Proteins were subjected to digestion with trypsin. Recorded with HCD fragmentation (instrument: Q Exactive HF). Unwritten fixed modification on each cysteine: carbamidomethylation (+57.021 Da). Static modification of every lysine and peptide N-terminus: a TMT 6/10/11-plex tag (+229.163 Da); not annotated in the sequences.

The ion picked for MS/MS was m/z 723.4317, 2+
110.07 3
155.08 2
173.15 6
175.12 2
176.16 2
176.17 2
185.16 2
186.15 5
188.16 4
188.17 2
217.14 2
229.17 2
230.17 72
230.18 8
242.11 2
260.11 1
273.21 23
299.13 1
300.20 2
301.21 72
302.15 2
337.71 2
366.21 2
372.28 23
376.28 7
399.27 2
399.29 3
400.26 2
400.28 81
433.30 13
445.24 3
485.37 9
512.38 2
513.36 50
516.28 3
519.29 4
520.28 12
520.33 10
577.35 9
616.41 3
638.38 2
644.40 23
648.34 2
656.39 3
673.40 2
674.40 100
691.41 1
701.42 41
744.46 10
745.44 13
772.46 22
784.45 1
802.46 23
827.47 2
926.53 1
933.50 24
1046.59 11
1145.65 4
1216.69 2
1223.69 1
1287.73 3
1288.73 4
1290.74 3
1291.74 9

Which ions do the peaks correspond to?
m/z 376.28: y1
m/z 433.30: y2
m/z 520.33: y3
m/z 577.35: y4
m/z 674.40: y5
m/z 337.71: y5^2
m/z 745.44: y6
m/z 802.46: y7
m/z 933.50: y8
m/z 1046.59: y9
m/z 1145.65: y10
m/z 301.21: b1
m/z 400.28: b2
m/z 513.36: b3
m/z 644.40: b4
m/z 701.42: b5
m/z 772.46: b6
m/z 926.53: b8
m/z 656.39: y5-18
m/z 784.45: y7-18
m/z 273.21: a1
m/z 372.28: a2
m/z 485.37: a3
m/z 616.41: a4
m/z 744.46: a6
m/z 155.08: int. PG
m/z 242.11: int. PGS
m/z 260.11: int. MGA
m/z 299.13: int. PGSG
m/z 302.15: int. IMG
m/z 230.17: whole tag

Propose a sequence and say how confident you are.
AVIMGAPGSGK 0.99